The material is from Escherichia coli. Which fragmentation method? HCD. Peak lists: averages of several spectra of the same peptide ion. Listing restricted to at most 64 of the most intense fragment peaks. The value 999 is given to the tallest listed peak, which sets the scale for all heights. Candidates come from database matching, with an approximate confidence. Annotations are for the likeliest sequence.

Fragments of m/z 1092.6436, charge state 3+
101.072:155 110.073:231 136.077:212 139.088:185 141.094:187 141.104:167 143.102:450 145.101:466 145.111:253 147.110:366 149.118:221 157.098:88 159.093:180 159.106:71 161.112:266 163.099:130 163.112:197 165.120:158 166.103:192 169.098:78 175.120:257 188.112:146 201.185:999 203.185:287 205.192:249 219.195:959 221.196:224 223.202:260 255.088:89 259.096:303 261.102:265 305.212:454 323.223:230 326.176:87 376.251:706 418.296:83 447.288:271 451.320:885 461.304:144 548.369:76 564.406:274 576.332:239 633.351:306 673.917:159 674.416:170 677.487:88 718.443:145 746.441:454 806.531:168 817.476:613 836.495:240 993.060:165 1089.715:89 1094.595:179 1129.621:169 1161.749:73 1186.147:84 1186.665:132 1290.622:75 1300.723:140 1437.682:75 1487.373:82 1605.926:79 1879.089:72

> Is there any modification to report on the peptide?
Yes, the following: an iTRAQ 8-plex tag on the N-terminus, an iTRAQ 8-plex tag on K8 and an iTRAQ 8-plex tag on K23.

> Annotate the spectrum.
451.320 = y1 +K[iTRAQ8plex]; 564.406 = y2 +L; 677.487 = y3 +L; 806.531 = y4 +E; 1089.715 = y7 +ALV; 376.251 = b1 +[iTRAQ8plex]-A; 447.288 = b2 +A; 576.332 = b3 +E; 633.351 = b4 +G; 746.441 = b5 +I; 817.476 = b6 +A; 673.917 = b8++ +PK[iTRAQ8plex]; 836.495 = b11++ +PLD; 993.060 = b14++ +ANQ; 1129.621 = b17++ +MAA; 1186.147 = b18++ +L; 718.443 = a5; 326.176 = PLD internal; 101.072 = Q immonium; 305.212 = whole tag; 674.416 = b8++ isotope; 1186.665 = b18++ isotope

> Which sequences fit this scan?
[iTRAQ8plex]-AAEGIAPK[iTRAQ8plex]PLDANQMAALVELLK[iTRAQ8plex] (99%)

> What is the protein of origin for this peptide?
Aconitate hydratase B (acnB, P36683), residues 13 to 35.